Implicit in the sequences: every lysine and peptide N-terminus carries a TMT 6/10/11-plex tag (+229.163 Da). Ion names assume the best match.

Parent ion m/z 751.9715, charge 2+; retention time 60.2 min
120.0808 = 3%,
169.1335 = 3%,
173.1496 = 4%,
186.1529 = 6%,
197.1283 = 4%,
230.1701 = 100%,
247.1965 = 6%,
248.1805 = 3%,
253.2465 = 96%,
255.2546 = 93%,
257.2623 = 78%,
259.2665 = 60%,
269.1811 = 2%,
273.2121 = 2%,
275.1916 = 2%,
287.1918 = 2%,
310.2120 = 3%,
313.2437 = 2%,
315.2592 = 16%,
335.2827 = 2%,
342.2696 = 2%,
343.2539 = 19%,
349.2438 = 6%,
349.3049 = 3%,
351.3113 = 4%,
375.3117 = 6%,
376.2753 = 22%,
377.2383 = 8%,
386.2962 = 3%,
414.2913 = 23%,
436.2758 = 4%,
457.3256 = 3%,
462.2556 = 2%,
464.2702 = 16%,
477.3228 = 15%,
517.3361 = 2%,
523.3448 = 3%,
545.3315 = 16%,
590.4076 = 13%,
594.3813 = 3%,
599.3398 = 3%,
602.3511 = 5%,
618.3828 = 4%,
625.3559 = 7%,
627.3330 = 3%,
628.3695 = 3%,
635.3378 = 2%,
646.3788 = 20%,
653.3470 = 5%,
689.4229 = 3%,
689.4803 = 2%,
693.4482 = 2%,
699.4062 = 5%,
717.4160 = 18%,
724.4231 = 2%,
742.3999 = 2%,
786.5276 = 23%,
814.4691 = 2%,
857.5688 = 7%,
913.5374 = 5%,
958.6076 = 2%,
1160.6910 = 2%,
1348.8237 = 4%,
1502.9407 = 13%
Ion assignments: cleaved tag at 230.1701, int PVI at 310.2120, a1 at 315.2592, b1 at 343.2539, y1 at 376.2753, a2 at 386.2962, b2 at 414.2913, y2 at 477.3228, a3 at 517.3361, b3 at 545.3315, y3 at 590.4076, a4 at 618.3828, b4-H2O at 628.3695, b4 at 646.3788, a5 at 689.4229, y4 at 689.4803, b5-H2O at 699.4062, b5 at 717.4160, y5 at 786.5276, b6 at 814.4691, y6 at 857.5688, b7 at 913.5374, y7 at 958.6076, y9 at 1160.6910, precursor at 1502.9407
Top candidate: IAMTAPVITK 99%
Modifications: only the fixed ones | Mass error: -1.5 ppm | Matched intensity: 43% | Backbone bonds with an ion: 9 of 9 | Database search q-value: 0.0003 | Protein: SOUL heme-binding family protein (KIW84_076631, A0A9D4VYD1) | Residues: 103-112 | Observed mass: 1501.928 Da | Residues whose order the peaks leave open: none

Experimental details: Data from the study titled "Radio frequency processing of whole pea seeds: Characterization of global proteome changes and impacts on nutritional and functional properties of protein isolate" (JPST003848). Sample origin: Lathyrus oleraceus subsp. oleraceus. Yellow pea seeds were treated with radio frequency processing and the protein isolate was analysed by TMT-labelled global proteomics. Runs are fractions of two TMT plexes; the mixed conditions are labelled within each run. Sample details: material: seed protein isolate. Digest: trypsin. Analysis was carried out on Q Exactive.